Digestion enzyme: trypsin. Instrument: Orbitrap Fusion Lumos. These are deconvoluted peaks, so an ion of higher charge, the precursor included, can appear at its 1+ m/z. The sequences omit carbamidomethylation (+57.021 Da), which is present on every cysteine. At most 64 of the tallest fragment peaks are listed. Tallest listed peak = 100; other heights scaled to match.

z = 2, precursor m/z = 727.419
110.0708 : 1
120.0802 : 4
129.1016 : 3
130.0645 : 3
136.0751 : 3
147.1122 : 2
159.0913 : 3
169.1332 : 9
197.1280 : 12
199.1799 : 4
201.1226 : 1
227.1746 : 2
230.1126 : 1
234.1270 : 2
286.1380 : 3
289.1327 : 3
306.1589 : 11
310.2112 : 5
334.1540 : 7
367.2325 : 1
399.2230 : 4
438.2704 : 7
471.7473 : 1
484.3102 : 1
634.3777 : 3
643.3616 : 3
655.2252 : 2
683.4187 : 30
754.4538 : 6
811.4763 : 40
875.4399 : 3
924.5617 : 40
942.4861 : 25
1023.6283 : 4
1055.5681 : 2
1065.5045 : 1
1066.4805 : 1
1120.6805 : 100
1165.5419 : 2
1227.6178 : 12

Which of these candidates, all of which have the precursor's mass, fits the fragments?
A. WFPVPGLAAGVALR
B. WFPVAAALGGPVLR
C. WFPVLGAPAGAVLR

WFPVLGAPAGAVLR, choice C. Ion types: b and y; matched: 5 for A, 5 for B and 9 for C.

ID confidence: 99%
Fragment matches:
  120.0802 immonium F
  159.0913 immonium W
  169.1332 internal-PV-CO
  197.1280 internal-PV
  306.1589 a2
  310.2112 internal-PVL
  334.1540 b2
  367.2325 internal-PVLG
  438.2704 internal-PVLGA
  634.3777 y13 2+
  643.3616 b5
  683.4187 y7
  754.4538 y8
  811.4763 y9
  924.5617 y10
  1023.6283 y11
  1120.6805 y12